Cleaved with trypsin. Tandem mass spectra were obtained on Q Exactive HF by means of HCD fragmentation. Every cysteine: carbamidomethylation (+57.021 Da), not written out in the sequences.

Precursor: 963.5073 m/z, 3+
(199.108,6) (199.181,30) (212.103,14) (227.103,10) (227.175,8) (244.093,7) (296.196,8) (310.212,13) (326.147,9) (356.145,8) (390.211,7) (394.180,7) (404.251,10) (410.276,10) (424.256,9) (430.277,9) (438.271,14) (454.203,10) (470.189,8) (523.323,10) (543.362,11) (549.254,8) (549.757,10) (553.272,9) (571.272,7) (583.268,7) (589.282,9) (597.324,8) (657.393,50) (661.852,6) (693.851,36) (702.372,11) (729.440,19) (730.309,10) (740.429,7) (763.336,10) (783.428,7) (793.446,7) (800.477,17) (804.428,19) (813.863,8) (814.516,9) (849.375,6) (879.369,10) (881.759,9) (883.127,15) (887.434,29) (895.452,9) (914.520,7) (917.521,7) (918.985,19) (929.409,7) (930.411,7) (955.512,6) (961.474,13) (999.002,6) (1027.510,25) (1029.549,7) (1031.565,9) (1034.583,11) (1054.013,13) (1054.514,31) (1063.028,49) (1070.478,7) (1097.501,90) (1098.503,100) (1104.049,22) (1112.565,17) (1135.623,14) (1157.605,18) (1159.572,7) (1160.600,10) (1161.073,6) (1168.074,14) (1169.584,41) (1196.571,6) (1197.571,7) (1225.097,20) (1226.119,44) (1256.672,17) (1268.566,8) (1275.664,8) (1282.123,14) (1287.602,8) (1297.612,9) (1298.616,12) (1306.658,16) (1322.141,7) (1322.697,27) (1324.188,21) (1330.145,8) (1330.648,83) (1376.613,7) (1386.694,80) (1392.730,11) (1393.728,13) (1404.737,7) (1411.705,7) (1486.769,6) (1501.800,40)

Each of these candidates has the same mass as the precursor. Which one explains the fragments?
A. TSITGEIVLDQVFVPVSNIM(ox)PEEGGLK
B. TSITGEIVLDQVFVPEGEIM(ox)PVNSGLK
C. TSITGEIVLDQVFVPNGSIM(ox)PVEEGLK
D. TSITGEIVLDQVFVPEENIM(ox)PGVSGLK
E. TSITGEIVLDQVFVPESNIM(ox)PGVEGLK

D, which is TSITGEIVLDQVFVPEENIM(ox)PGVSGLK. Match counts for b and y ions: 8 for A, 10 for B, 8 for C, 14 for D and 9 for E.

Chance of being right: 99%
Interpreted peaks:
| m/z | ion |
|---|---|
| 404.251 | y4 |
| 571.272 | b6-18 |
| 589.282 | b6 |
| 657.393 | y7 |
| 661.852 | y13-64^2 |
| 693.851 | y13^2 |
| 702.372 | b7 |
| 740.429 | y8-64 |
| 783.428 | b8-18 |
| 804.428 | y8 |
| 914.520 | b9 |
| 917.521 | y9 |
| 1029.549 | b10 |
| 1031.565 | y10 |
| 1157.605 | b11 |
| 1160.600 | y11 |
| 1256.672 | b12 |
| 1322.697 | y13-64 |
| 1386.694 | y13 |